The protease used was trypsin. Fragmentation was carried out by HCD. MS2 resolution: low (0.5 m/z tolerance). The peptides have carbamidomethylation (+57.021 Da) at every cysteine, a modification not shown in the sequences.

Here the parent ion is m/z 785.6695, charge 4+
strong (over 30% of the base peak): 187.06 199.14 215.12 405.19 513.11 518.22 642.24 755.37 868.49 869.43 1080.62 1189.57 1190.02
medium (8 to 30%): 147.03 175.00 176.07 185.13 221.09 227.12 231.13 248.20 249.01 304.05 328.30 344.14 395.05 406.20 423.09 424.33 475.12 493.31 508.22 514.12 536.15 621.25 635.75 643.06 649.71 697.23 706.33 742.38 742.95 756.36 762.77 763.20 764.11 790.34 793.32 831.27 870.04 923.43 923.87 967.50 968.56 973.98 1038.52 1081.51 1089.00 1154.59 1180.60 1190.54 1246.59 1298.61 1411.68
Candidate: SSFTILLSNTETHEEKEILVLLEHQTK, probability 99%
Modifications: none | Formula: C139H227N35O47 | Share of listed intensity explained: 55% | Cleavages seen: 17 of 26 | Measured neutral mass: 3138.649 Da
Assigned peaks:
mz,ion
147.03,y1
175.00,b2
231.13,y2-NH3
248.20,y2
304.05,b3-H2O
405.19,b4-H2O
423.09,b4
508.22,a5
513.11,y4
514.12,y4+i
518.22,b5-H2O
536.15,b5
642.24,y5
643.06,y5+i
649.71,y16(3+) or b17(3+)
755.37,y6
756.36,y6+i
790.34,y13(2+)
831.27,y21(3+) or b8-H2O
868.49,y7
869.43,y7+i
923.43,y15(2+)
967.50,y8
973.98,b17(2+) or y16(2+)
1038.52,y17(2+)
1080.62,y9
1081.51,y9+i
1089.00,y18(2+)
1180.60,y20-H2O(2+)
1190.02,y20(2+)
1246.59,y21(2+)